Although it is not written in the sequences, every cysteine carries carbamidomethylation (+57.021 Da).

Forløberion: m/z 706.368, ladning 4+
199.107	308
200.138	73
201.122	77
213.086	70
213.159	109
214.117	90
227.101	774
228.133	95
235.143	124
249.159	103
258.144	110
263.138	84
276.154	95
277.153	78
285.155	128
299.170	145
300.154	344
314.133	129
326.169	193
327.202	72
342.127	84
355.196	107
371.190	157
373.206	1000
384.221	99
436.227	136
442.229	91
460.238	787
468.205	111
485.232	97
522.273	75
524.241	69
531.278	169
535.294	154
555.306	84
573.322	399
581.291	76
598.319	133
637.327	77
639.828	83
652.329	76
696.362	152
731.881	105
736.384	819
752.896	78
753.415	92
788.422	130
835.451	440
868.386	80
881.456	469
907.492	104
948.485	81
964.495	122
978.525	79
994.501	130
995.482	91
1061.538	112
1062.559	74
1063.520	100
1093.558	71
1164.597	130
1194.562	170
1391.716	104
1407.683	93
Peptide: ADLANLAQSHKELLAADPEVYLSPEK, very strong, 99%
Molecular formula: C125H200N32O42
Theoretical neutral mass: 2821.4498 Da
Intensity explained: 79%
Organism: Nitrospira moscoviensis
Observed mass: 2821.443 Da
Residues the ladder does not order: A1-L3, A7-E12, L14-A15, A16-D17, E25-K26
Ions assigned: y3 (373.206), y6 (736.384), y4 (460.238), int PE (227.101), b17 2+ (881.456), y7 (835.451), y5 (573.322), b3 (300.154), int PE-CO (199.107), int PEV (326.169), y9 2+ (531.278), b4 (371.190), b13 2+ (696.362), int LAN (299.170), b6 (598.319), b15 2+ (788.422), b19 2+ (994.501), int SPE (314.133), int VY-CO (235.143), y8 (964.495), y9 (1061.538), b5-NH3 (468.205), y2-H2O (258.144), y3-H2O (355.196), b13 (1391.716), int YL-CO (249.159), b5 (485.232), int NL (228.133), y2 (276.154), y4-H2O (442.229), int DPE (342.127), y5-H2O (555.306), int VY (263.138), b12 2+ (639.828), int YL (277.153), int LS (201.122), b6-NH3 (581.291), b7-NH3 (652.329), y9-H2O 2+ (522.273), int NL-CO (200.138), int DP (213.086)

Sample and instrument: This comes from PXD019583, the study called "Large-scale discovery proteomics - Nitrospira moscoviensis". Sampled organism(s): Nitrospira moscoviensis. Recorded for this sample: run type: fraction series; strain: M-1; genome: NZ_CP011801.1; material: cells; medium: NOB mineral salts medium with nitrite; setting: membrane bioreactor, steady state; extract: soluble protein fraction, high pH reversed-phase fractionated; fraction: high pH fraction 6. Proteins were cut into peptides with trypsin. Instrument = Q Exactive.